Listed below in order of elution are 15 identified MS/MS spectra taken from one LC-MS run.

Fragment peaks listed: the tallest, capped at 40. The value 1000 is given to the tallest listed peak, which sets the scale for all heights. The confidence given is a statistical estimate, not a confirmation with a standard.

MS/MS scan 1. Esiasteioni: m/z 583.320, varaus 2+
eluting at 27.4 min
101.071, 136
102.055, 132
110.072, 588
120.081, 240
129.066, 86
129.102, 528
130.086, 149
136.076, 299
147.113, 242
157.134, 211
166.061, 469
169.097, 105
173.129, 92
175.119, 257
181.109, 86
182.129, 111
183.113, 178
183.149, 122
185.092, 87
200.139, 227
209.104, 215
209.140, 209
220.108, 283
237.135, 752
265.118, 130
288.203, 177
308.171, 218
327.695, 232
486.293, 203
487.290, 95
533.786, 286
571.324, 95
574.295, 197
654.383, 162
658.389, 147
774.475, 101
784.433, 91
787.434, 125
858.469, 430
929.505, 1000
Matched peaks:
y1: 175.12
y2: 288.20
y5: 658.39
y6: 787.43
y7: 858.47
y8: 929.51
y9++: 533.79
b2: 237.14
b3: 308.17
a2: 209.14
internal HA-CO: 181.11
internal HA: 209.10
Q immonium: 101.07
E immonium: 102.06
H immonium: 110.07
Proposed peptides:
#1 VHAAELQELR (99%)

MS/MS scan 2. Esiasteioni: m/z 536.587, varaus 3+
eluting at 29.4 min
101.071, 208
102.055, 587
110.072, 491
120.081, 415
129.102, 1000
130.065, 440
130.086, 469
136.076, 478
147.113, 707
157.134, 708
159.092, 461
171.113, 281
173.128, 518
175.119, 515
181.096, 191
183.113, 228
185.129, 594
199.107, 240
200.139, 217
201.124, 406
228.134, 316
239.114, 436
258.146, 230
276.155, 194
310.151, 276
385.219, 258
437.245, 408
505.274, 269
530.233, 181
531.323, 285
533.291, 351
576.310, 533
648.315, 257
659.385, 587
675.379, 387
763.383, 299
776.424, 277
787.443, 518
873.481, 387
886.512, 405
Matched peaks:
y1: 147.11
y2: 276.16
y5: 533.29
y7: 763.38
b2: 239.11
b3: 310.15
b5: 530.23
y1-H2O: 129.10
y1-NH3: 130.09
y2-H2O: 258.15
E immonium: 102.06
H immonium: 110.07
Y immonium: 136.08
W immonium: 159.09
Proposed peptides:
#1 THAYGWETESAVEK (99%)

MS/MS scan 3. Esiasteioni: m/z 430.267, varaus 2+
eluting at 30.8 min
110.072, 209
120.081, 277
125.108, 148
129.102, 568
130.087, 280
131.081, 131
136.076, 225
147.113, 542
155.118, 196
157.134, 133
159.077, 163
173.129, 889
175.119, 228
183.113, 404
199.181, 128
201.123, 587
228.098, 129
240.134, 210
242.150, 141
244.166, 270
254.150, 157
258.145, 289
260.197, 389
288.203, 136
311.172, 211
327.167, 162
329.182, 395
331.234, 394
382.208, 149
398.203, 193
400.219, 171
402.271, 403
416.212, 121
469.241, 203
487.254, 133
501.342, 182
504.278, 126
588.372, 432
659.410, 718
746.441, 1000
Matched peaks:
y1: 147.11
y2: 260.20
y3: 331.23
y4: 402.27
y5: 501.34
y6: 588.37
y7: 659.41
y8: 746.44
b2: 201.12
y1-H2O: 129.10
y1-NH3: 130.09
b2-H2O: 183.11
b3-H2O: 254.15
a2: 173.13
a3: 244.17
internal SA-CO: 131.08
internal SA: 159.08
internal ASV-H2O: 240.13
internal VAA: 242.15
internal ASV: 258.15
internal ASVA: 329.18
Proposed peptides:
#1 LSASVAALK (99%)

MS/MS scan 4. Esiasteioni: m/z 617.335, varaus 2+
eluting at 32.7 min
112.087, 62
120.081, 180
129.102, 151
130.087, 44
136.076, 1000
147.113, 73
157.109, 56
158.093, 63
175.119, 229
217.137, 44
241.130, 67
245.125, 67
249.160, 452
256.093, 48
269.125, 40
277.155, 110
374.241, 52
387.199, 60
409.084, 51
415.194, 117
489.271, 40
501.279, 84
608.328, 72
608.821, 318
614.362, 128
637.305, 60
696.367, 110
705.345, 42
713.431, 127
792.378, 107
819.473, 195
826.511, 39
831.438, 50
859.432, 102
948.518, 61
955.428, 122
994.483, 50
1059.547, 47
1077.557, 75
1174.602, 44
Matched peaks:
y1: 175.12
y7: 819.47
y8: 948.52
y9: 1077.56
b3: 415.19
b6: 696.37
b7: 859.43
b9: 1059.55
y1-H2O: 157.11
y1-NH3: 158.09
y2-NH3: 245.13
b2-NH3: 269.13
a3: 387.20
a7: 831.44
parent-H2O++: 608.33
parent-NH3++: 608.82
R-NH3 immonium: 112.09
Y immonium: 136.08
Proposed peptides:
#1 REEPIAYLSR (99%)
Another precursor seems to contribute: YLYSTDDNIK [z=2] - y1 147.11, b2 277.16, y3 374.24, y4 489.27, y6 705.35, y7 792.38

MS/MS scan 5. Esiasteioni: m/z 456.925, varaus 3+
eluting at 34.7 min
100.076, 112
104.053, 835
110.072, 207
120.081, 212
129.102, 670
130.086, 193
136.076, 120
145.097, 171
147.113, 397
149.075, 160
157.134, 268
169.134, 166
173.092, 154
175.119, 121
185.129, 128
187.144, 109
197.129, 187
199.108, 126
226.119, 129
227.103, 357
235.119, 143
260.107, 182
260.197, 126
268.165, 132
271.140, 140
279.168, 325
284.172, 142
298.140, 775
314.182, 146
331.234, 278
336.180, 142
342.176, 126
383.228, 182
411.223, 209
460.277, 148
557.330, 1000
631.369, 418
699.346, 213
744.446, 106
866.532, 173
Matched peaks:
y1: 147.11
y2: 260.20
y3: 331.23
y4: 460.28
y5: 557.33
y5++: 279.17
y8: 866.53
b2: 260.11
b6: 699.35
y1-H2O: 129.10
y1-NH3: 130.09
internal PEA: 298.14
internal IPEA: 411.22
M immonium: 104.05
Proposed peptides:
#1 MQDKPVIPEALK (99%)

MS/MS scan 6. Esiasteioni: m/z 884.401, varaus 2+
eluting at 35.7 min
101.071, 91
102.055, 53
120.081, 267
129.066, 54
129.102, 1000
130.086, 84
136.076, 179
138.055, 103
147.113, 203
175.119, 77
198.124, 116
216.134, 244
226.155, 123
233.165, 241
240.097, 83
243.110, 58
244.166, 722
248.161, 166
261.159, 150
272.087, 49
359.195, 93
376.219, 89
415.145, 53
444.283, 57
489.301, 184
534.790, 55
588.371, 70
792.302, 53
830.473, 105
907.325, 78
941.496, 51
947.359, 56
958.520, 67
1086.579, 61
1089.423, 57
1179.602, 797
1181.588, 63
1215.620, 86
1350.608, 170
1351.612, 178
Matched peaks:
y1: 147.11
y2: 244.17
y4: 444.28
y12: 1350.61
b9: 947.36
y1-H2O: 129.10
y1-NH3: 130.09
y2-H2O: 226.16
b3-H2O: 272.09
internal PDSD: 415.15
Y immonium: 136.08
y12 iso1: 1351.61
Proposed peptides:
#1 DSSKPDSDDYVDSIPK (90%)

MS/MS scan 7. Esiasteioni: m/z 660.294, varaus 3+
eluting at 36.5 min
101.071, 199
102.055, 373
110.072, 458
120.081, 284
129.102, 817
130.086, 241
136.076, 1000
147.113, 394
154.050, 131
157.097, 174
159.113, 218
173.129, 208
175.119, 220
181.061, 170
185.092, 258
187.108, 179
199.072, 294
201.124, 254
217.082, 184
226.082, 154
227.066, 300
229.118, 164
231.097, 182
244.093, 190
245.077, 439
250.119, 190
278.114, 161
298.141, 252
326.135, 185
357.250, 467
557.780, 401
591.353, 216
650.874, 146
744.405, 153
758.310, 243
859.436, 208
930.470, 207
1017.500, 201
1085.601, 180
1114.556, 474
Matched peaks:
y1: 147.11
y3: 357.25
y6: 744.41
y7: 859.44
y8: 930.47
y9: 1017.50
y10: 1114.56
y10++: 557.78
b2: 245.08
y1-H2O: 129.10
y1-NH3: 130.09
b2-H2O: 227.07
b3-H2O: 326.14
a1: 102.06
a2: 217.08
internal PS-CO: 157.10
internal PS: 185.09
internal VE-CO: 201.12
internal EN-H2O: 226.08
internal VE: 229.12
internal EN: 244.09
internal NY-CO: 250.12
internal NY: 278.11
H immonium: 110.07
Y immonium: 136.08
Proposed peptides:
#1 EDVENYDPSADSYHPLK (99%)

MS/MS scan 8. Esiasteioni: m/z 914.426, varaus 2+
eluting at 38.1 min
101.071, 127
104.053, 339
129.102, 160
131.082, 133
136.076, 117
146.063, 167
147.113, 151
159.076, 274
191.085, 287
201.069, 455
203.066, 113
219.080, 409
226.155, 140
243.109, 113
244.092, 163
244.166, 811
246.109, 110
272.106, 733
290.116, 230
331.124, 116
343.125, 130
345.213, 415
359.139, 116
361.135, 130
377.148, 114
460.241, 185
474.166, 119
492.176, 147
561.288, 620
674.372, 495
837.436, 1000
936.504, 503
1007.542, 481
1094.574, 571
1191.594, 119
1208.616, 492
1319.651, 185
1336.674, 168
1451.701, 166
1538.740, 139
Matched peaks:
y1: 147.11
y2: 244.17
y3: 345.21
y4: 460.24
y5: 561.29
y6: 674.37
y7: 837.44
y8: 936.50
y9: 1007.54
y10: 1094.57
y11: 1208.62
y12: 1336.67
y13: 1451.70
y14: 1538.74
b2: 219.08
b3: 290.12
b4: 377.15
b5: 492.18
y1-H2O: 129.10
y2-H2O: 226.16
y11-NH3: 1191.59
y12-NH3: 1319.65
b2-H2O: 201.07
b3-H2O: 272.11
b4-H2O: 359.14
b5-H2O: 474.17
a2: 191.09
internal SA-CO: 131.08
internal SA: 159.08
internal SD: 203.07
internal QN: 243.11
internal DQ: 244.09
internal SAS: 246.11
internal SDQ: 331.12
internal SASD: 361.14
Q immonium: 101.07
M immonium: 104.05
Y immonium: 136.08
Proposed peptides:
#1 MSASDQNSAVYLTDTPK (99%)

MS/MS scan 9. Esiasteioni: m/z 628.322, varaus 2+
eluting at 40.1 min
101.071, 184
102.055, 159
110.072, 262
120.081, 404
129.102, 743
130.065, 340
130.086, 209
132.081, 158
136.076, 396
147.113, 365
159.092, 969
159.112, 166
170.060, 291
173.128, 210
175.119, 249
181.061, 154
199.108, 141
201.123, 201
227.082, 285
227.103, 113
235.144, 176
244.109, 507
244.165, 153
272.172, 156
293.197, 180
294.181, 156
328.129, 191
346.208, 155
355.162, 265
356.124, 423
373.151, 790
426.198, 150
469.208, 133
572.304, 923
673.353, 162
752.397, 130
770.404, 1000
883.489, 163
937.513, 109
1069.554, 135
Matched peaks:
y1: 147.11
y3: 346.21
y5: 572.30
y6: 673.35
y7: 770.40
y8: 883.49
y10: 1069.55
b2: 244.11
b3: 373.15
y1-H2O: 129.10
y1-NH3: 130.09
y2-NH3: 201.12
y7-H2O: 752.40
internal PT: 199.11
internal PE: 227.10
internal PEQ: 355.16
internal PEQA: 426.20
Q immonium: 101.07
E immonium: 102.06
W immonium: 159.09
Proposed peptides:
#1 WGELPTPEQAK (99%)

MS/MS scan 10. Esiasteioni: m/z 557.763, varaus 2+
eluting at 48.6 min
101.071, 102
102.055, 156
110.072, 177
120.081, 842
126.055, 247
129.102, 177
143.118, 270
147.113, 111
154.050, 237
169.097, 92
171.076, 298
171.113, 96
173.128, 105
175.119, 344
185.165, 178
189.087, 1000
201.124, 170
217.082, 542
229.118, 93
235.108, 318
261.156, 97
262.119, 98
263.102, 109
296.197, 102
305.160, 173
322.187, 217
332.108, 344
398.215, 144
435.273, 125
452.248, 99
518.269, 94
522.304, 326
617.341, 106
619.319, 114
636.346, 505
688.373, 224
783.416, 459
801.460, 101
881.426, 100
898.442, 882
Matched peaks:
y1: 175.12
y5: 636.35
y6: 783.42
y7: 898.44
b2: 217.08
b3: 332.11
y5-NH3: 619.32
a1: 102.06
a2: 189.09
internal FS: 235.11
internal FN: 262.12
internal DF: 263.10
F immonium: 120.08
Proposed peptides:
#1 ESDFSFNIR (90%)

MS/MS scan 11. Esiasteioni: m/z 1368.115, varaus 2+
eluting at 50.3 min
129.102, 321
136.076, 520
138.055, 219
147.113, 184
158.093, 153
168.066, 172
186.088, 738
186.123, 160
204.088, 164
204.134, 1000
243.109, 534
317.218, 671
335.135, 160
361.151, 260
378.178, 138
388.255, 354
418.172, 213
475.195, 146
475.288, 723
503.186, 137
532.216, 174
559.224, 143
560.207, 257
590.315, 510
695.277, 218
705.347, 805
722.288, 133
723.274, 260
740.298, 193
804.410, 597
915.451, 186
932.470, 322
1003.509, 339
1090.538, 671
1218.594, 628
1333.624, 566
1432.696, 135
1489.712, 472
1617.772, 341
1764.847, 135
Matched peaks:
y1: 147.11
y2: 204.13
y3: 317.22
y4: 388.26
y5: 475.29
y6: 590.32
y7: 705.35
y8: 804.41
y9: 932.47
y10: 1003.51
y11: 1090.54
y13: 1218.59
y14: 1333.62
y15: 1432.70
y16: 1489.71
y18: 1617.77
y19: 1764.85
b2: 186.09
b3: 243.11
b8: 740.30
y1-H2O: 129.10
y2-H2O: 186.12
b6-NH3: 503.19
b7-H2O: 559.22
b7-NH3: 560.21
b8-H2O: 722.29
b8-NH3: 723.27
a2: 158.09
internal GYGG: 335.14
Y immonium: 136.08
Proposed peptides:
#1 NAGYGGGYSGSFGAGVDGASAQVDDSALGK (99%)

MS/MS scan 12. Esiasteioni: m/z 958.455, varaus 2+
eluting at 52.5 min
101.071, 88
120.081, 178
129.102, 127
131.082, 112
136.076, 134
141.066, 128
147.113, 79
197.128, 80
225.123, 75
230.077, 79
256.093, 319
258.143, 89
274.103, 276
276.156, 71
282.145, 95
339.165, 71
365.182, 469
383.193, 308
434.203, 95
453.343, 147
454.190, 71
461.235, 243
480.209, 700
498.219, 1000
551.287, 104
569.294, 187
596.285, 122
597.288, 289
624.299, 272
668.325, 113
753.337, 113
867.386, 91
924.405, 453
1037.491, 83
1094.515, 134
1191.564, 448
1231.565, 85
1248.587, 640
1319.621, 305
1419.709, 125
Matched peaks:
y1: 147.11
y2: 276.16
y4: 461.24
y5: 624.30
y6: 753.34
y7: 867.39
y8: 924.41
y9: 1037.49
y10: 1094.52
y11: 1191.56
y11++: 596.29
y12: 1248.59
y13: 1319.62
b2: 225.12
b3: 282.15
b4: 383.19
b5: 498.22
b6: 597.29
b7: 668.33
y1-H2O: 129.10
y2-H2O: 258.14
y12-NH3: 1231.57
b4-H2O: 365.18
b5-H2O: 480.21
a2: 197.13
a6: 569.29
internal GTD-H2O: 256.09
internal GTD: 274.10
Q immonium: 101.07
Y immonium: 136.08
Proposed peptides:
#1 (-17.03)-QIGTDVAGPGLGNEYGQEK (99%)

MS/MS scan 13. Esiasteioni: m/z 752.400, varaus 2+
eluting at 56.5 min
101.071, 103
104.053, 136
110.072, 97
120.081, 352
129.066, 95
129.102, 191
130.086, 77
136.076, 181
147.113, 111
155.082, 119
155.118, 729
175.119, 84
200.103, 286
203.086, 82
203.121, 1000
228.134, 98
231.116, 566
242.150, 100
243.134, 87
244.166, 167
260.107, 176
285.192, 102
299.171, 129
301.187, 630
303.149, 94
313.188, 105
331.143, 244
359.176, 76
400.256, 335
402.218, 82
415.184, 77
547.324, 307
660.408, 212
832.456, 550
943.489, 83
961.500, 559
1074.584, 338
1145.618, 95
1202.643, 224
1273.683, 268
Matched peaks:
y1: 147.11
y2: 244.17
y3: 301.19
y4: 400.26
y5: 547.32
y6: 660.41
y8: 832.46
y9: 961.50
y10: 1074.58
y11: 1145.62
y12: 1202.64
y13: 1273.68
b2: 231.12
b4: 359.18
y1-H2O: 129.10
y1-NH3: 130.09
y9-H2O: 943.49
a2: 203.12
internal AG-CO: 101.07
internal AG: 129.07
internal GP: 155.08
internal AGA: 200.10
internal MA: 203.09
internal GAL: 242.15
internal LE: 243.13
internal MAG: 260.11
internal AGAL: 313.19
internal MAGA: 331.14
internal LEGD: 415.18
M immonium: 104.05
F immonium: 120.08
Proposed peptides:
#1 VMAGALEGDIFVGPK (99%)

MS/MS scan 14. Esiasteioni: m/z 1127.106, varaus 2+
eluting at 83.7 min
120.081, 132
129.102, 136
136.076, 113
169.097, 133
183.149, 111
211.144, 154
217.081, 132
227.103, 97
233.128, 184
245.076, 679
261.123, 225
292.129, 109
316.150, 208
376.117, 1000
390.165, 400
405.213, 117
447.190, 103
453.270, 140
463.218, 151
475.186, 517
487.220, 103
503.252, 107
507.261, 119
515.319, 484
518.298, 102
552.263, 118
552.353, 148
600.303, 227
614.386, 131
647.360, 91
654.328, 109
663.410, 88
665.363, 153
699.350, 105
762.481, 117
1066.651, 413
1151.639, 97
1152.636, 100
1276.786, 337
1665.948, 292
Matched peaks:
y5: 515.32
y6: 614.39
y10: 1066.65
y12: 1276.79
y15: 1665.95
b2: 245.08
b3: 376.12
b4: 475.19
y1-H2O: 129.10
a2: 217.08
a4: 447.19
internal LP-CO: 183.15
internal LP: 211.14
internal EP: 227.10
internal PY-CO: 233.13
internal PY: 261.12
internal PYE: 390.17
internal PIIE: 453.27
internal PYEP: 487.22
internal LPYE: 503.25
internal PYEPI: 600.30
internal PIPIIE: 663.41
Y immonium: 136.08
Proposed peptides:
#1 DEMVLPYEPIPIIEVPTLGK (90%)

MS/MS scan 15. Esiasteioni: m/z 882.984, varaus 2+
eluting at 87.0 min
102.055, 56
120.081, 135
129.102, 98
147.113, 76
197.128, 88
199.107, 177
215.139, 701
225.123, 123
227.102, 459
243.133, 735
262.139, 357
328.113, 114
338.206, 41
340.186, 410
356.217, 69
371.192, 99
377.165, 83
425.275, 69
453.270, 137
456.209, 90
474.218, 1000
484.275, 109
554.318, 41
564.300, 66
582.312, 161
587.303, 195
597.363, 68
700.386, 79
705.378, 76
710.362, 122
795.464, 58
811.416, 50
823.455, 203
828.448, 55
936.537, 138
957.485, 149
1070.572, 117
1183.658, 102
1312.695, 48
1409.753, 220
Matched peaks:
y1: 147.11
y2: 262.14
y3: 377.17
y4: 474.22
y5: 587.30
y6: 700.39
y7: 828.45
y8: 957.49
y9: 1070.57
y10: 1183.66
y11: 1312.70
y12: 1409.75
y12++: 705.38
b2: 243.13
b3: 356.22
b4: 453.27
b5: 582.31
y1-H2O: 129.10
y4-H2O: 456.21
y7-NH3: 811.42
b2-H2O: 225.12
b3-H2O: 338.21
b5-H2O: 564.30
a1: 102.06
a2: 215.14
a4: 425.28
a5: 554.32
internal PE-CO: 199.11
internal PE: 227.10
internal PDD: 328.11
internal LPE: 340.19
internal LEQ: 371.19
internal LLEQ: 484.28
Proposed peptides:
#1 ELLPELLEQLLPDDK (99%)

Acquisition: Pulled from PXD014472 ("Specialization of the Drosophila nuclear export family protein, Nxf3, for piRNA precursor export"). Sample organism: Drosophila melanogaster. The study asks how piRNA precursors from dual-strand clusters in Drosophila ovaries are exported from the nucleus, and identifies Bootlegger and Nxf3 as required factors. Nxf3 was immunoprecipitated from wild-type ovaries and its co-purifying proteins were identified by mass spectrometry. Sample details: strain: w1118; material: ovary; genotype: wild type (control); time: 3-5 days old; treatment: Nxf3 immunoprecipitation; extract: anti-Nxf3 immunoprecipitate, on-bead trypsin digest. Protease for the digest: trypsin. Peptides were fragmented with HCD and the spectra were recorded on Q Exactive HF.